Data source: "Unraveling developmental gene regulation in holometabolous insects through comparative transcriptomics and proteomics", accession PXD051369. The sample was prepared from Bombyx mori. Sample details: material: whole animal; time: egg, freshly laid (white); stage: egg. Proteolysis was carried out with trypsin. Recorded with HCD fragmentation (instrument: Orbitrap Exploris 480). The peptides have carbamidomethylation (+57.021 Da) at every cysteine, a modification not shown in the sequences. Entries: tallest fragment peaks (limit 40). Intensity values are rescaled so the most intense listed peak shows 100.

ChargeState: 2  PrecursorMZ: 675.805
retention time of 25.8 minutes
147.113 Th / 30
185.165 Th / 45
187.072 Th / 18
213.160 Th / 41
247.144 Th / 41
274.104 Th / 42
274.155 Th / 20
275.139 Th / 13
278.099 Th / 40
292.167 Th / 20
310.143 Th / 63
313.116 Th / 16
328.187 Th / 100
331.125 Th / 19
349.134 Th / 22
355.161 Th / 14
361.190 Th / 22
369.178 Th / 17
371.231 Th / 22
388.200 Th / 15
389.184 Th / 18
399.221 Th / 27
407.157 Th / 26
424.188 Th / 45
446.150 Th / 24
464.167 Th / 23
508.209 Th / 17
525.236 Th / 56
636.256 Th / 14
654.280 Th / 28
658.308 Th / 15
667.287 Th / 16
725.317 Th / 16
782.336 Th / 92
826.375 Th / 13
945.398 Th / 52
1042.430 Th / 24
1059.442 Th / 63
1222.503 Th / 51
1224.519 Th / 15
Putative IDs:
  KYNYGAETNM[Dioxidation]K	90%
Matched intensity: 55%
Organism: Bombyx mori
Precursor neutral mass: 1349.595 Da
Order taken from the database: none
Fragment assignments:
147.113 Th / 30 [y1]
185.165 Th / 45 [unassigned]
187.072 Th / 18 [unassigned]
213.160 Th / 41 [unassigned]
247.144 Th / 41 [unassigned]
274.104 Th / 42 [unassigned]
274.155 Th / 20 [b2-18]
275.139 Th / 13 [b2-17]
278.099 Th / 40 [unassigned]
292.167 Th / 20 [b2]
310.143 Th / 63 [y2]
313.116 Th / 16 [unassigned]
328.187 Th / 100 [unassigned]
331.125 Th / 19 [unassigned]
349.134 Th / 22 [unassigned]
355.161 Th / 14 [unassigned]
361.190 Th / 22 [unassigned]
369.178 Th / 17 [unassigned]
371.231 Th / 22 [unassigned]
388.200 Th / 15 [b3-18]
389.184 Th / 18 [b3-17]
399.221 Th / 27 [unassigned]
407.157 Th / 26 [y3-17]
424.188 Th / 45 [y3]
446.150 Th / 24 [unassigned]
464.167 Th / 23 [unassigned]
508.209 Th / 17 [y4-17]
525.236 Th / 56 [y4]
636.256 Th / 14 [y5-18]
654.280 Th / 28 [y5]
658.308 Th / 15 [unassigned]
667.287 Th / 16 [precursor-17^2]
725.317 Th / 16 [y6]
782.336 Th / 92 [y7]
826.375 Th / 13 [b7]
945.398 Th / 52 [y8]
1042.430 Th / 24 [y9-17]
1059.442 Th / 63 [y9]
1222.503 Th / 51 [y10]
1224.519 Th / 15 [unassigned]